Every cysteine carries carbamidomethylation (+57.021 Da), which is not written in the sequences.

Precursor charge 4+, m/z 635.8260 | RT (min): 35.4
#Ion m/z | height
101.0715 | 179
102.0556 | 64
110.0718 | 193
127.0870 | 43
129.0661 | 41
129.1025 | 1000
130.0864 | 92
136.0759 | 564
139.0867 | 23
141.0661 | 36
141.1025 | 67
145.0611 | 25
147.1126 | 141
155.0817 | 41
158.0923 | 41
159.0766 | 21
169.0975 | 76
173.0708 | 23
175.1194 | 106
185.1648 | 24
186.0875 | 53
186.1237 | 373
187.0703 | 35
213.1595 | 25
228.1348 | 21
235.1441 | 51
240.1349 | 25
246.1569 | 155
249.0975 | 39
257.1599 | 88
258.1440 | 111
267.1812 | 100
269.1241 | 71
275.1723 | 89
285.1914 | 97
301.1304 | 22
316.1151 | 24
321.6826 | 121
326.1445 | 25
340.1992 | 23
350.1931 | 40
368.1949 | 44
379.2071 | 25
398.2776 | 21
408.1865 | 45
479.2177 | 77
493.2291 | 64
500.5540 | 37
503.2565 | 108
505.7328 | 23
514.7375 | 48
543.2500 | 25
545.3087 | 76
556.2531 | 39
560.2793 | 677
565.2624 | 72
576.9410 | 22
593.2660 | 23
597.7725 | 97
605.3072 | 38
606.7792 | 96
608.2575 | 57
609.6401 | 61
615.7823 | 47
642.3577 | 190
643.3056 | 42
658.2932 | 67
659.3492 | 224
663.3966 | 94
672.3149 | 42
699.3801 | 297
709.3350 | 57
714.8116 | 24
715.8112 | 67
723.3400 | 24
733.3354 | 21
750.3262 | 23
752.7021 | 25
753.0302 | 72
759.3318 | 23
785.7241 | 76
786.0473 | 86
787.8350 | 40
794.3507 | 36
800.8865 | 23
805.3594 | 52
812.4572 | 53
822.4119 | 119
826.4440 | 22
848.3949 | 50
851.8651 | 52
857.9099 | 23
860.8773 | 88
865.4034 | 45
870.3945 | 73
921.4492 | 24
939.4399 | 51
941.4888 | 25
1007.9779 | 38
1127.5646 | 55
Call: GKVLQHYQESDKGEELGPGNVQK
Assignment confidence: very high, 99%
Molecular formula: C109H174N32O38
Mass error: +3.2 ppm
Protein: Mitochondrial carrier homolog 2 (MTCH2, Q9Y6C9)
Protein positions: 89-111
Taxon: Homo sapiens
Assignments: 147.1126 y1; 275.1723 y2; 545.3087 y5; 642.3577 y6; 321.6826 y6++; 699.3801 y7; 350.1931 y7++; 812.4572 y8; 941.4888 y9; 1127.5646 y11; 857.9099 y16++; 939.4399 y17++; 1007.9779 y18++; 672.3149 y18+++; 752.7021 y20+++; 785.7241 y21+++; 186.1237 b2; 285.1914 b3; 398.2776 b4; 663.3966 b6; 826.4440 b7; 643.3056 b11++; 576.9410 b15+++; 921.4492 b16++; 129.1025 y1-H2O; 130.0864 y1-NH3; 257.1599 y2-H2O; 258.1440 y2-NH3; 169.0975 b2-NH3; 267.1812 b3-H2O; 269.1241 internal-PGN; 316.1151 internal-GEE; 326.1445 internal-GPGN; 368.1949 internal-PGNV; 379.2071 internal-LQH; 101.0715 imm Q; 102.0556 imm E; 110.0718 imm H; 136.0759 imm Y

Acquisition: Material from Homo sapiens was analysed. Conditions of this sample: material: cells; extract: streptavidin-enriched probe-labelled cysteine peptides; method: light/heavy isotopic azido-biotin labelling, quantification. The method of fragmentation was HCD.